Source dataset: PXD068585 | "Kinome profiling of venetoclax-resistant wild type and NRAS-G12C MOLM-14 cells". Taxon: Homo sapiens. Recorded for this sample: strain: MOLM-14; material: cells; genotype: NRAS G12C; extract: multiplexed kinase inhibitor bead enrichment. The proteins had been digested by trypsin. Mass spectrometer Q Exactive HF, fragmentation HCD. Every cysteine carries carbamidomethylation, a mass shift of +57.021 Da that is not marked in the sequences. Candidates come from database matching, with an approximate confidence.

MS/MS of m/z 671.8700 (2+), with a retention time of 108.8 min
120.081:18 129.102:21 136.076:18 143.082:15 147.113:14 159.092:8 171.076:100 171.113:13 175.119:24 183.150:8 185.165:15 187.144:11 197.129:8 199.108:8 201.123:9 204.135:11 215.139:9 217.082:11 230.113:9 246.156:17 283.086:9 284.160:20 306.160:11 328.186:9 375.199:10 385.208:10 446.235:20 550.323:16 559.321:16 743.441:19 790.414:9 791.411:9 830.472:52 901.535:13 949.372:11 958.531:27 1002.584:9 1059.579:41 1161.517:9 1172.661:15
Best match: (+42.01)-QITQSALLAEAR
Confidence in the match: 0.90
Competing matches: none close
Modifications: acetylation on the N-terminus
Molecular formula: C57H99N17O20
Backbone bonds with an ion: 10 of 11
Protein: DNA-dependent protein kinase catalytic subunit (PRKDC, P78527)
Species: Homo sapiens
Observed mass: 1341.725 Da
Order not shown by the fragments: A6-L7
Interpreted peaks: a1 at 143.082 | b1 at 171.076 | y1 at 175.119 | internal IT-CO at 187.144 | internal IT-H2O at 197.129 | internal IT at 215.139 | internal TQ at 230.113 | y2 at 246.156 | b2 at 284.160 | y3 at 375.199 | b3 at 385.208 | y4 at 446.235 | y5 at 559.321 | y7 at 743.441 | y8 at 830.472 | y9 at 958.531 | y10 at 1059.579 | y11 at 1172.661